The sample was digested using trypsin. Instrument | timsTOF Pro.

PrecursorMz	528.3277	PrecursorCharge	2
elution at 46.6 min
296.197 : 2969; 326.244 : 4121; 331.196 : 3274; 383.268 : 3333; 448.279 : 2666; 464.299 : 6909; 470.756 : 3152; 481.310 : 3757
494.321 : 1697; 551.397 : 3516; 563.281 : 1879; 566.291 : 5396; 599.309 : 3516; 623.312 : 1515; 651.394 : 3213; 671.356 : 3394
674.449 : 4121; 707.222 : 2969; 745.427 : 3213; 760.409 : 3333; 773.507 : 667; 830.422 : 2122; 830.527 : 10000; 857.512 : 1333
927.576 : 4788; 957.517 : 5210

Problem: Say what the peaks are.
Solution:
- 448.279: y4
- 674.449: y6 +II
- 773.507: y7 +V
- 830.527: y8 +G
- 927.576: y9 +P
- 464.299: y9²⁺
- 331.196: y3-H2O
- 326.244: int. VII

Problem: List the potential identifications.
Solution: GAPGVIIVTTK
Match confidence: confident

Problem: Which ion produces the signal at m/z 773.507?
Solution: You are looking at y7 at m/z 773.507, which corresponds to the last 7 residues (VIIVTTK), charge 1+.

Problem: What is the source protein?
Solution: Iron complex outermembrane recepter protein (SAMN05444388_101738, A0A1M5H7Y5), residues 325 to 335.

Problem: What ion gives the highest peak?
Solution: For m/z 830.527, the assignment is y8: the last 8 residues (GVIIVTTK), charge 1+.

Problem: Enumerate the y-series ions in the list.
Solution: y4, y6, y7, y8 and y9.